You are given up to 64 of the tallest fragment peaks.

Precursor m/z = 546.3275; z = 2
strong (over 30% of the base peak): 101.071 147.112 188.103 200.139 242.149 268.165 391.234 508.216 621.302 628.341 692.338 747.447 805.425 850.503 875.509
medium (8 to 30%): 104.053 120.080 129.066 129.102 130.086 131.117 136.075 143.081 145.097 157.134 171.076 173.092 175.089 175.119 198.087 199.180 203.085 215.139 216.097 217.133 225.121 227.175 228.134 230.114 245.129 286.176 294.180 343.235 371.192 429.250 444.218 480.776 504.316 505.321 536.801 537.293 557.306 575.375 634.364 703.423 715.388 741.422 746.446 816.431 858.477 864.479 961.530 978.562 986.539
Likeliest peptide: IQFQTTLLK, 99%
PTMs: none
Calculated monoisotopic mass: 1090.6386 Da
Share of listed intensity explained: 22%
Measured neutral mass: 1090.640 Da
Residues whose order the peaks leave open: F3-Q4, T5-L8
Interpreted peaks:
ion	m/z
imm. Q	101.071
imm. F	120.080
y1-H2O	129.102
y1-NH3	130.086
y1	147.112
b2-NH3	225.121
b2	242.149
y8-H2O^2	480.776
y5	575.375
y7	850.503
y8-NH3	961.530
y8	978.562

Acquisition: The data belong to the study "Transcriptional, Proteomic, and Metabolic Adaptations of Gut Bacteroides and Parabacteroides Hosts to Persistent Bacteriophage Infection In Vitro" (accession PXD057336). The protease here was trypsin. MS/MS on Orbitrap Exploris 480, fragmentation by HCD.